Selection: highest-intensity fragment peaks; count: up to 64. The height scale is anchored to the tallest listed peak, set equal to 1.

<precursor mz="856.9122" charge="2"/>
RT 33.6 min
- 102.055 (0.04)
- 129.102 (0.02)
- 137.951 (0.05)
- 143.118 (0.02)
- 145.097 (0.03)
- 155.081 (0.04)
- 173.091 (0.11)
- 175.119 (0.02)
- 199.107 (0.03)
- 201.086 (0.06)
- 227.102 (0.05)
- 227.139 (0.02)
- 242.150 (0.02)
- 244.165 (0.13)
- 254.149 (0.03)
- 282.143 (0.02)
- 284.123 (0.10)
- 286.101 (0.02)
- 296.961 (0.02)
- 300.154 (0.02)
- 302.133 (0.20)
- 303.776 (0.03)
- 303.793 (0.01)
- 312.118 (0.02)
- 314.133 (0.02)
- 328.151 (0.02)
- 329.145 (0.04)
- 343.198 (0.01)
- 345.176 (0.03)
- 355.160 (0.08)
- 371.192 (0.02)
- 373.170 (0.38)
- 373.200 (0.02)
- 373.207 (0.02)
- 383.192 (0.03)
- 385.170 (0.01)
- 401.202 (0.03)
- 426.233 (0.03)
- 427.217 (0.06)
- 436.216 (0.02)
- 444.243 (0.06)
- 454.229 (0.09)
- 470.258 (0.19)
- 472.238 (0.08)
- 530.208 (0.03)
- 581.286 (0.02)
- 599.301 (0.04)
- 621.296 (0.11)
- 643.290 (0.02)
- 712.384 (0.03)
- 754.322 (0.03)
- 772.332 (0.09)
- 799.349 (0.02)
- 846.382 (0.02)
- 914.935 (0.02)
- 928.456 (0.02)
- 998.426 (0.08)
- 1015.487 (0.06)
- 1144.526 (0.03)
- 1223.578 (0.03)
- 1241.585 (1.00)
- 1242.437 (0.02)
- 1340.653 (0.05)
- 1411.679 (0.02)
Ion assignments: 244.165 is y2, 373.207 is y3, 470.258 is y4, 599.301 is y5, 712.384 is y6, 928.456 is y8, 1015.487 is y9, 1144.526 is y10, 1241.585 is y11, 621.296 is y11(2+), 1340.653 is y12, 1411.679 is y13, 173.091 is b2, 302.133 is b3, 373.170 is b4, 472.238 is b5, 129.102 is y1-18, 227.139 is y2-17, 581.286 is y5-18, 1223.578 is y11-18, 155.081 is b2-18, 284.123 is b3-18, 355.160 is b4-18, 454.229 is b5-18, 145.097 is a2, 345.176 is a4, 444.243 is a5, 199.107 is int(PE-28), 201.086 is int(EA), 227.102 is int(PE), 282.143 is int(EAV-18), 300.154 is int(EAV), 314.133 is int(PES), 401.202 is int(TEAV), 530.208 is int(PESSE), 643.290 is int(PESSEL), 102.055 is imm E
Suggested sequence: ATEAVPESSELEPEPK, 0.99
Mods: none; Molecular formula: C73H117N17O30; Monoisotopic mass: 1711.8152 Da; Error: -3.1 ppm; Explained intensity: 81%; Cleavages seen: 12 of 15; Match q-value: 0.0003; Peptide ends: one end was not made by the enzyme; Residues the ladder does not order: A1-T2, S9-E10, P15-K16

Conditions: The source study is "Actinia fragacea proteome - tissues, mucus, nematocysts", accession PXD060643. Source organism: Actinia fragacea. SDT lysis with sonication (tissues homogenised), FASP with trypsin digestion, C18 desalting; nano-LC-MS/MS on PepMap C18 column, Q Exactive HF, positive mode, data-dependent top-15 acquisition. The sample: extract: SDT buffer protein extract, trypsin digest. Digestion of the proteins employed trypsin. The peptide ions were fragmented by HCD; the mass spectrometer was Q Exactive HF.